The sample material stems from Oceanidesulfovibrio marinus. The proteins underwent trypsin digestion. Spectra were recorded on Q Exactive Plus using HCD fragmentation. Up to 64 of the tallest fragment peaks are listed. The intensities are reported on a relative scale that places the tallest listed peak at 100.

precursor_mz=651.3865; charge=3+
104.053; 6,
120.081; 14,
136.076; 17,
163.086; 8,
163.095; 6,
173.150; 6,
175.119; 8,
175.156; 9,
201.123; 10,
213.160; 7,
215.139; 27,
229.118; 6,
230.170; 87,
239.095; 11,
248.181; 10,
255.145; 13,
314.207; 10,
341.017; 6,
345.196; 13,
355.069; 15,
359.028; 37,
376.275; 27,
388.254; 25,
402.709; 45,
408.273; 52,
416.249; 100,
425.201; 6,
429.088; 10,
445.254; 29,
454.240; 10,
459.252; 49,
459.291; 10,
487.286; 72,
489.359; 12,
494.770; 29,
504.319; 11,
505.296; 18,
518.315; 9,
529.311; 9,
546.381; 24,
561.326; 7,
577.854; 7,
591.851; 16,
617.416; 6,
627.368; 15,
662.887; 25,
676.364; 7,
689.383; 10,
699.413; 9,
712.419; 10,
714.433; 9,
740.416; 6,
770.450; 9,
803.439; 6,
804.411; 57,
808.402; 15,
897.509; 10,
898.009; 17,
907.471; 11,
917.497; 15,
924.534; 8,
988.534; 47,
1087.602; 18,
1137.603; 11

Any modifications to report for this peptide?
Yes, it has a TMT 6/10/11-plex tag on the N-terminus and a TMT 6/10/11-plex tag on K1.

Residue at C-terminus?
That is arginine (R).

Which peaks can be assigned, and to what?
175.12: y1 +R; 529.31: y5; 699.41: y7 +AV; 770.45: y8 +A; 1137.60: y11 +GYF; 408.27: b3^2+ +[TMT6plex]-K[TMT6plex]LD; 518.32: b5^2+ +GY; 591.85: b6^2+ +F; 627.37: b7^2+ +A; 662.89: b8^2+ +A; 712.42: b9^2+ +V; 255.15: y2-NH3; 120.08: immonium F; 136.08: immonium Y; 230.17: intact tag

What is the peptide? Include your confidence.
[TMT6plex]-K[TMT6plex]LDGYFAAVLGSPR
Match confidence: 99%
Other possibilities: n/a

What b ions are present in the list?
b3, b5, b6, b7, b8 and b9.